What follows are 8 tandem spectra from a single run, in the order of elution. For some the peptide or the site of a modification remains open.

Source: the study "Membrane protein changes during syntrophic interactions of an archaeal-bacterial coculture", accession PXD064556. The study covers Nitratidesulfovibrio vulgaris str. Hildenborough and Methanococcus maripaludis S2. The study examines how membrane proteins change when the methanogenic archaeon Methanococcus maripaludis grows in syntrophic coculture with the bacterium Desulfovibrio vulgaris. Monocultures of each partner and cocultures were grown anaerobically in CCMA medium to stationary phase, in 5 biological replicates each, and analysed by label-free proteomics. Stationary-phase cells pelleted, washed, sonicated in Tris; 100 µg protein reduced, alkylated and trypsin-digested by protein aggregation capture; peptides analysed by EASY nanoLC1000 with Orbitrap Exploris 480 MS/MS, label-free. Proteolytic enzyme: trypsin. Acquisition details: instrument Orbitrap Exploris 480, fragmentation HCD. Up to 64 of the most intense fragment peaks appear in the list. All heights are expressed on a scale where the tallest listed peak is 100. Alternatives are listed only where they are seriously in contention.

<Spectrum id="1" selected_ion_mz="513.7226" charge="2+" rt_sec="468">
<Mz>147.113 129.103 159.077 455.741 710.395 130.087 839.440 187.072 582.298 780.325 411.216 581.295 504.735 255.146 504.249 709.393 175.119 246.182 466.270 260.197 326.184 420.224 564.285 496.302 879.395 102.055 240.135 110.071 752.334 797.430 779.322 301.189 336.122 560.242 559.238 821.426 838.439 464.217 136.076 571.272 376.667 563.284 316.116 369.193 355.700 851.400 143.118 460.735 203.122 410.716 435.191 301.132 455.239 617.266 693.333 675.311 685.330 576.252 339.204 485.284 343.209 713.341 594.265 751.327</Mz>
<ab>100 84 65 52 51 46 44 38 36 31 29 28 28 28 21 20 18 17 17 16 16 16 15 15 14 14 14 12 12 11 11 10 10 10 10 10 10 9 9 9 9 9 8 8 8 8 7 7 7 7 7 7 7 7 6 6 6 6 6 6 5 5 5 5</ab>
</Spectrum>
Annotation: none made
Suggested sequence: no reliable match

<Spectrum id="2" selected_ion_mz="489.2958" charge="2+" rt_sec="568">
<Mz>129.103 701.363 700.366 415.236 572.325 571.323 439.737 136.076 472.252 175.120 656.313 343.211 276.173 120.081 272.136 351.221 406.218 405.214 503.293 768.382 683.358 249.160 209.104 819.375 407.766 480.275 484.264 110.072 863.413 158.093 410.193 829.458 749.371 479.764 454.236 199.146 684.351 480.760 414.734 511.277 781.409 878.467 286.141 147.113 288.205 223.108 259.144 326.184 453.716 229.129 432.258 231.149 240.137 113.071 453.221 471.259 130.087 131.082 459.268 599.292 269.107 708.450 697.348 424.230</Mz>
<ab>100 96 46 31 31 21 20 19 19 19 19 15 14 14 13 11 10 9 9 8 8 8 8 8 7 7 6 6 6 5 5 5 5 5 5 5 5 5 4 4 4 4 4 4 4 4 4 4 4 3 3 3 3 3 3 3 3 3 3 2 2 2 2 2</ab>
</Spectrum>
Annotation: none made
Suggested sequence: no reliable match
Several fragments fit a peptide of similar m/z: FKEVEPAR [z=2] - 175.120 = y1; 276.173 = b2; 343.211 = y3; 405.214 = b3; 472.252 = y4; 571.323 = y5; 700.366 = y6

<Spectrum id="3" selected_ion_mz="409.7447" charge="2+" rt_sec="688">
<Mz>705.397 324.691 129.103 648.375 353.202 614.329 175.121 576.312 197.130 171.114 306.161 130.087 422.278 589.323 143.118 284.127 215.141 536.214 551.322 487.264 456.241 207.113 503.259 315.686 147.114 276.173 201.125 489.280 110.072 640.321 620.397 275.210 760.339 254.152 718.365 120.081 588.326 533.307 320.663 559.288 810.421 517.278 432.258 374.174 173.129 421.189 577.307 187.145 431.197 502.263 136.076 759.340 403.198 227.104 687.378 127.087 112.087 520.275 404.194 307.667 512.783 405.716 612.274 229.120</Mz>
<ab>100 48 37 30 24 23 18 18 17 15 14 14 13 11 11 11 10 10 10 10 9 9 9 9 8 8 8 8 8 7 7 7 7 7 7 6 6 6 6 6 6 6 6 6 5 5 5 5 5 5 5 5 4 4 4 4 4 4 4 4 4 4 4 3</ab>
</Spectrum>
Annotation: 147.114 = y1 +K; 275.210 = y2 +K; 422.278 = y3 +F; 551.322 = y4 +E; 648.375 = y5 +P; 324.691 = y5^2; 705.397 = y6 +G; 353.202 = y6^2; 171.114 = b2 +IG; 129.103 = y1-H2O; 130.087 = y1-NH3; 533.307 = y4-H2O; 315.686 = y5-H2O^2; 143.118 = a2; 227.104 = int. PE; 276.173 = int. FK; 284.127 = int. GPE; 374.174 = int. PEF; 431.197 = int. GPEF; 120.081 = imm(F)
Suggested sequence: IGPEFKK (near certain, 98%)

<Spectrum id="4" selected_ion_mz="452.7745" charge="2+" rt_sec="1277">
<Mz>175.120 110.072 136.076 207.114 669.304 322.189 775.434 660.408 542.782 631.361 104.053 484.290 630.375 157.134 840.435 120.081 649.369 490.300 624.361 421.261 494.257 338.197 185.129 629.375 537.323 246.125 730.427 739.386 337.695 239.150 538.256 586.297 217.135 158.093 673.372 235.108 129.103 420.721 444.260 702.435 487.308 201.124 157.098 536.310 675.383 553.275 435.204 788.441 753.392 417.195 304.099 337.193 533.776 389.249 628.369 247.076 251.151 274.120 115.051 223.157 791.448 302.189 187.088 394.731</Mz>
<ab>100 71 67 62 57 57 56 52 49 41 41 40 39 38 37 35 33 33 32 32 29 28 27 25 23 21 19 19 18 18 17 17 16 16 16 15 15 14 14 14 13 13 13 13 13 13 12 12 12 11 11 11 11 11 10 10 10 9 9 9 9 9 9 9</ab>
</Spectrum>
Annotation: 175.120 = y1 +R; 421.261 = y3 +FV; 649.369 = y5 +LD; 484.290 = b4; 631.361 = b5 +F; 730.427 = b6 +V; 158.093 = y1-NH3; 788.441 = y6-NH3; 239.150 = b2-NH3; 702.435 = a6; 444.260 = precursor-NH3^2; 120.081 = imm(F)
Suggested sequence: VRLDFVR (long shot, 30%)
Probably co-isolated: MDGLTTLR [z=2] - 247.076 = b2; 304.099 = b3; 490.300 = y4; 660.408 = y6; 775.434 = y7

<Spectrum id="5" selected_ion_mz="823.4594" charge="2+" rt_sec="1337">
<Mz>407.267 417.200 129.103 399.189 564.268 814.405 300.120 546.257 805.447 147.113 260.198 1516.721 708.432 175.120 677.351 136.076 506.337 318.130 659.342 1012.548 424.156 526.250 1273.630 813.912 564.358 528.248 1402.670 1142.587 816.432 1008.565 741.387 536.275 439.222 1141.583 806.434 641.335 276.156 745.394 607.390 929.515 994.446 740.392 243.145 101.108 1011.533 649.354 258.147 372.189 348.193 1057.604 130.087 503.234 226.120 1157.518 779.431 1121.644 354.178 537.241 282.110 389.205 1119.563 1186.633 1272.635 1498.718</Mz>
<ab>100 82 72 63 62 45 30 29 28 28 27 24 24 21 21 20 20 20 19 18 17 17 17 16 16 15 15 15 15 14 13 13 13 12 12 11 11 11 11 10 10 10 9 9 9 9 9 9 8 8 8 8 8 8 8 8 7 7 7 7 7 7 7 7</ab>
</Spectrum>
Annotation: none made
Suggested sequence: not identified

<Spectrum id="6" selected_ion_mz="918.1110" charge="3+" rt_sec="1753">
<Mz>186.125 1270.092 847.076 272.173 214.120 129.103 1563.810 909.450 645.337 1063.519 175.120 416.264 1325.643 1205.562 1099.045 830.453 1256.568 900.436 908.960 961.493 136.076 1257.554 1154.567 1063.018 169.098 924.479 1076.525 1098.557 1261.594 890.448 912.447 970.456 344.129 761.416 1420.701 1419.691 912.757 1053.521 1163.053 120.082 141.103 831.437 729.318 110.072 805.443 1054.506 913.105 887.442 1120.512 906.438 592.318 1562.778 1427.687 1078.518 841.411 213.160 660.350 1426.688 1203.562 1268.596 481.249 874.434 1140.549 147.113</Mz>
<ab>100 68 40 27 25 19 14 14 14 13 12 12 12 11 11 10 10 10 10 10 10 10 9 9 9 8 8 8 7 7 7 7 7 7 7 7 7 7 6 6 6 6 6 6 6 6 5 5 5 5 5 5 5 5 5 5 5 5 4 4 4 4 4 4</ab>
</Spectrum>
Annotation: none made
Suggested sequence: unassigned

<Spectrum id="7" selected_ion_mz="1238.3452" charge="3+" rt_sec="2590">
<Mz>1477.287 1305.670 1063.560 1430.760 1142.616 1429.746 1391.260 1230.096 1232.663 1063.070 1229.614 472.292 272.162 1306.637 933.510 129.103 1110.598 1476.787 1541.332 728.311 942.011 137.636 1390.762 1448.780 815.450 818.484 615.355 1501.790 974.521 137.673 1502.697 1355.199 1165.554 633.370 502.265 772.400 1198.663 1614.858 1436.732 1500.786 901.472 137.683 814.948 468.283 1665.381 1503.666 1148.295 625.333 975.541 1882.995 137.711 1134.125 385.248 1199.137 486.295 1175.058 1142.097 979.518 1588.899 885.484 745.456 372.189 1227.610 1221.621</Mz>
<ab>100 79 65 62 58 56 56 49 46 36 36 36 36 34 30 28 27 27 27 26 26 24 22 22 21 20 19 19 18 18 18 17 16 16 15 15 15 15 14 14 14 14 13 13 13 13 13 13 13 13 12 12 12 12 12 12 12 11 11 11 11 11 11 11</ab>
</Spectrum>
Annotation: none made
Suggested sequence: unidentified

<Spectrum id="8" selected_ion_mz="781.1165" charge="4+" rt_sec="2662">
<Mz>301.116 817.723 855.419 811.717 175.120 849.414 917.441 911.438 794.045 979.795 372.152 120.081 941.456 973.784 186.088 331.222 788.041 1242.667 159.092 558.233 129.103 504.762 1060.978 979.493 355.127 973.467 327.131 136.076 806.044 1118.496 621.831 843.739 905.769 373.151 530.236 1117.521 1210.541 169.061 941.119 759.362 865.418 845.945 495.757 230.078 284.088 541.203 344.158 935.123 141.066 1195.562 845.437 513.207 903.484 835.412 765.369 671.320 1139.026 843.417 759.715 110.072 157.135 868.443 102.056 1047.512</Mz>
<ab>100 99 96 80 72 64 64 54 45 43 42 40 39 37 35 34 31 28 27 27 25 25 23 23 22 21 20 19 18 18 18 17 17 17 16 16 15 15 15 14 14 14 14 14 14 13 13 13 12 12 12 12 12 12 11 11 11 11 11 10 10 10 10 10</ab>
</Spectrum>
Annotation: 175.120 = y1 +R; 331.222 = y2 +R; 504.762 = y7^2; 794.045 = y19^3; 817.723 = y20^3 +A; 855.419 = y21^3 +L; 917.441 = y22^3 +W; 941.119 = y23^3 +A; 186.088 = b2 +AN; 301.116 = b3 +D; 372.152 = b4 +A; 558.233 = b5 +W; 671.320 = b6 +L; 495.757 = y7-H2O^2; 169.061 = b2-NH3; 284.088 = b3-NH3; 355.127 = b4-NH3; 541.203 = b5-NH3; 911.438 = b9-NH3; 344.158 = a4; 530.236 = a5; 230.078 = int. ND; 373.151 = int. DAW; 102.056 = imm(E); 120.081 = imm(F); 136.076 = imm(Y); 159.092 = imm(W); 941.456 = y23^3+i
Suggested sequence: ANDAWLASVESGAYREFMDRWYGDRR (very likely, 90%)